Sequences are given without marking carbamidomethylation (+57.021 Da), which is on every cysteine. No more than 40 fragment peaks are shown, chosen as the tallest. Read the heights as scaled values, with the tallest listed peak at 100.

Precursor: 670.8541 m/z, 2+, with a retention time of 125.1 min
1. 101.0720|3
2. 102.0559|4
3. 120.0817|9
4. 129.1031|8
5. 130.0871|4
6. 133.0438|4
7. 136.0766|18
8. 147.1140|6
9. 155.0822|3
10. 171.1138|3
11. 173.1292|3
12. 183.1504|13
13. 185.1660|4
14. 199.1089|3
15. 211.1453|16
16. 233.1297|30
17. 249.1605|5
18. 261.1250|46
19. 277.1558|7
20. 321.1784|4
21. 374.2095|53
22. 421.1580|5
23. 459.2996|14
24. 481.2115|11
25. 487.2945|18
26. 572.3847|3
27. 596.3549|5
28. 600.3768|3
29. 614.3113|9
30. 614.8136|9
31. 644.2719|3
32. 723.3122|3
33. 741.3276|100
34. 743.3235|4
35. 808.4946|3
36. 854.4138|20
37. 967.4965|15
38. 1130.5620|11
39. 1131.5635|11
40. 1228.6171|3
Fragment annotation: 741.33 = y6, 374.21 = b3, 261.13 = int PY, 233.13 = int PY-28, 854.41 = y7, 487.29 = b4, 136.08 = immonium Y, 211.15 = b2, 967.50 = y8, 459.30 = a4, 183.15 = a2, 1131.56 = y9 13C, 1130.56 = y9, 481.21 = y4, 614.81 = y10^2 13C, 614.31 = y10^2, 129.10 = y1-18, 277.16 = int YL, 147.11 = y1, 249.16 = int YL-28, 421.16 = int PYC, 133.04 = immonium C(cam), 130.09 = y1-17, 321.18 = y3, 572.38 = a5, 600.38 = b5, 644.27 = y5, 723.31 = y6-18
Rank 1: IPYLIPYCSSK
Confidence: 0.99
PTMs: only the fixed ones
Formula: C63H97N13O17S
Calculated monoisotopic mass: 1339.6846 Da
Bond coverage: 9 of 10
Protein match: 17-beta-hydroxysteroid dehydrogenase 13 (HSD17B13, Q7Z5P4)
Protein positions: 179-189
Organism: Homo sapiens
Residues whose order the peaks leave open: none

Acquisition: The analysed material came from Homo sapiens. Recorded for this sample: method: Q Exactive, LC-MS/MS. Peptide fragmentation: HCD.